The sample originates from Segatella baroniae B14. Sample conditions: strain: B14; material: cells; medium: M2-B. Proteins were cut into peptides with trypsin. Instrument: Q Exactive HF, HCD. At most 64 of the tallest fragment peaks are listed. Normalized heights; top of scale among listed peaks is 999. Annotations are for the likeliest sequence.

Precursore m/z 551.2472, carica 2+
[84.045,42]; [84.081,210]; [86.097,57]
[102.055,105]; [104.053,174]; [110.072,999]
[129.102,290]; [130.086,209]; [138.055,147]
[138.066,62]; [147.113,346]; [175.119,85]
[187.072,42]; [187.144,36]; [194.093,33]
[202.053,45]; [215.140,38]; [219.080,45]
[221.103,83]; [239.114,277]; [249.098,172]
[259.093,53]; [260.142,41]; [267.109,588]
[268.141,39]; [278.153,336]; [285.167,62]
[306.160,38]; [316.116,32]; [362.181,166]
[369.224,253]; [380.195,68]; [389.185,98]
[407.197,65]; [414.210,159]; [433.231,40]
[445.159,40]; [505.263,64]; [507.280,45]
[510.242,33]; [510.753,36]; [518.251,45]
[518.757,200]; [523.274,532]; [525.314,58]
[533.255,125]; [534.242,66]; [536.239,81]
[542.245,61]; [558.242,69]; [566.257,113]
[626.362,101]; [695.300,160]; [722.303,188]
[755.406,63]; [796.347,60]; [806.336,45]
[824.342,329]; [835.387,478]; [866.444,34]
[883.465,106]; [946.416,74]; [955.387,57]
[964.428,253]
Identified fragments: [(147.113, "y1"), (278.153, "y2"), (407.197, "y3"), (536.239, "y4"), (722.303, "y6"), (835.387, "y7"), (964.428, "y8"), (267.109, "b2"), (380.195, "b3"), (566.257, "b5"), (695.300, "b6"), (824.342, "b7"), (955.387, "b8"), (129.102, "y1-H2O"), (130.086, "y1-NH3"), (260.142, "y2-H2O"), (389.185, "y3-H2O"), (946.416, "y8-H2O"), (249.098, "b2-H2O"), (362.181, "b3-H2O"), (806.336, "b7-H2O"), (239.114, "a2"), (796.347, "a7"), (542.245, "parent-H2O++"), (187.072, "internal GE"), (259.093, "internal EE"), (316.116, "internal GEE"), (445.159, "internal GEEE"), (84.045, "imm(E-H2O)"), (84.081, "imm(K-NH3)"), (86.097, "imm(L/I)"), (102.055, "imm(E)"), (104.053, "imm(M)"), (110.072, "imm(H)")]
Call: HELGEEEMK
Estimated confidence: secure
PTMs: none
Monoisotopic mass: 1100.4808 Da
Mass error: -0.9 ppm
Bonds covered: 7 of 8
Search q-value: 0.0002
Source protein: Glucose-1-phosphate cytidylyltransferase (PBR_1275, D8DTM4)
Protein's organism: Segatella baroniae
Residues whose order the peaks leave open: G4-E5
Looks chimeric with: AM[Oxidation]QETGVPPR/2 at m/z 551.27, with y1 175.119, b2 219.080, y3 369.224, y5 525.314, y6 626.362, y7 755.406, y8 883.465